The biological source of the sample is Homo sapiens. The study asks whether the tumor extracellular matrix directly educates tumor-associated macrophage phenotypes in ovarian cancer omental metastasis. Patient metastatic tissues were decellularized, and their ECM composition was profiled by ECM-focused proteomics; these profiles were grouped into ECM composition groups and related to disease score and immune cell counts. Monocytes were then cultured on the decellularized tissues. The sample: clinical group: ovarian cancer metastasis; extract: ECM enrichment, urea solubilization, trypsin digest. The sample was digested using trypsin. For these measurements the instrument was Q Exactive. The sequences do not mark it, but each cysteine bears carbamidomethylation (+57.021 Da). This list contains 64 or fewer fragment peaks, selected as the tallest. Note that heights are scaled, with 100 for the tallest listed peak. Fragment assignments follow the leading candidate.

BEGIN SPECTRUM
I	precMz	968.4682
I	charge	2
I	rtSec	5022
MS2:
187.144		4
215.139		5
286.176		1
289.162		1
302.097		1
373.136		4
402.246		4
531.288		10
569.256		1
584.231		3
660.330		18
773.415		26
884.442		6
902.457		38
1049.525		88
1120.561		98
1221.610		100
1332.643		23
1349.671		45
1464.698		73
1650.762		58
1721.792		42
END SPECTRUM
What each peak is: 1221.610 y10, 1120.561 y9, 1049.525 y8, 1464.698 y12, 1650.762 y14, 1349.671 y11, 1721.792 y15, 902.457 y7, 773.415 y6, 1332.643 y11-NH3, 660.330 y5, 531.288 y4, 884.442 y7-H2O, 215.139 b2, 187.144 a2, 402.246 y3, 373.136 internal EN(deam)Q, 289.162 y2, 302.097 internal GEN(deam), 286.176 b3, 569.256 b6-H2O
Best match: TLAGEN(deam)QTAFEIEELNR
Confidence: 98%
Molecular formula: C82H130N22O32 | Precursor error: -0.2 ppm | Explained intensity: 100% | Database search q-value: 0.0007 | Protein match: Laminin subunit gamma-1 (LAMC1, P11047) | Residues: 1218-1234 | Protein's organism: Homo sapiens | Residues whose order the peaks leave open: T1-L2, G4-E5, N16-R17